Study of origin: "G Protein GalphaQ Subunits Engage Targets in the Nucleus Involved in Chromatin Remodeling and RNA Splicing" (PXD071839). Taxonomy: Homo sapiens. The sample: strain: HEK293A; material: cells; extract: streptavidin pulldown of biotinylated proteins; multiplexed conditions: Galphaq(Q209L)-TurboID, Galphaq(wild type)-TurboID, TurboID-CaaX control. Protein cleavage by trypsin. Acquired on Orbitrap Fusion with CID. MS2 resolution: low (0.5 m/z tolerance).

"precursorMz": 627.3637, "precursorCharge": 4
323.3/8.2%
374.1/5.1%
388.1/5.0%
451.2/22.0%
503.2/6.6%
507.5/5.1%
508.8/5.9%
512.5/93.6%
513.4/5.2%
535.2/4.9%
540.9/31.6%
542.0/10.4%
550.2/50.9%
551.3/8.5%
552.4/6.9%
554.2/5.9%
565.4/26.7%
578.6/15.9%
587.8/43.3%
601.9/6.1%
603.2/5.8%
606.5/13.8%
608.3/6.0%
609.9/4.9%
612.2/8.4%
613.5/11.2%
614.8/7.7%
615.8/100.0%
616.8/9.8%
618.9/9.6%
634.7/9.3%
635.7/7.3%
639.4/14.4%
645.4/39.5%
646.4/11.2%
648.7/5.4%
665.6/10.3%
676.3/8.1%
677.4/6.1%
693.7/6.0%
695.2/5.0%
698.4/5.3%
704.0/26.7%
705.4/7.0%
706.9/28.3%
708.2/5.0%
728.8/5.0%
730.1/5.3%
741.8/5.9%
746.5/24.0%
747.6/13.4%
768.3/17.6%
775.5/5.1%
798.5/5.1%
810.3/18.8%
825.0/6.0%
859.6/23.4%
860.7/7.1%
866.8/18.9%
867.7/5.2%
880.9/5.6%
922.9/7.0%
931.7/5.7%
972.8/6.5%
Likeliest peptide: [+304.2071]-EQNVLHMLHQILTPFLLR (prob. 99%)
Modifications: a TMTpro tag on the N-terminus | Chemical formula: C109[13C]7H189N29[15N]2O28S | Backbone bonds with an ion: 8 of 17 | Source protein: Lymphoid-specific helicase (HELLS, Q9NRZ9) | Protein positions: 433-450 | Measured neutral mass: 2505.426 Da
Peak assignments:
323.3/8.2% y5++
374.1/5.1% ?
388.1/5.0% ?
451.2/22.0% y11+++
503.2/6.6% ?
507.5/5.1% ?
508.8/5.9% ?
512.5/93.6% b10+++
513.4/5.2% ?
535.2/4.9% ?
540.9/31.6% ?
542.0/10.4% ?
550.2/50.9% b11+++
551.3/8.5% ?
552.4/6.9% ?
554.2/5.9% ?
565.4/26.7% ?
578.6/15.9% ?
587.8/43.3% b12+++
601.9/6.1% ?
603.2/5.8% ?
606.5/13.8% ?
608.3/6.0% ?
609.9/4.9% ?
612.2/8.4% ?
613.5/11.2% ?
614.8/7.7% ?
615.8/100.0% ?
616.8/9.8% ?
618.9/9.6% ?
634.7/9.3% ?
635.7/7.3% ?
639.4/14.4% ?
645.4/39.5% y5
646.4/11.2% y5 isotope
648.7/5.4% ?
665.6/10.3% ?
676.3/8.1% b3 or y11++
677.4/6.1% ?
693.7/6.0% ?
695.2/5.0% ?
698.4/5.3% ?
704.0/26.7% b9++
705.4/7.0% ?
706.9/28.3% ?
708.2/5.0% ?
728.8/5.0% ?
730.1/5.3% ?
741.8/5.9% ?
746.5/24.0% y6
747.6/13.4% y6 isotope
768.3/17.6% b10++
775.5/5.1% b4
798.5/5.1% ?
810.3/18.8% y13++
825.0/6.0% ?
859.6/23.4% y7
860.7/7.1% y7 isotope
866.8/18.9% y14++
867.7/5.2% ?
880.9/5.6% ?
922.9/7.0% ?
931.7/5.7% b13++
972.8/6.5% ?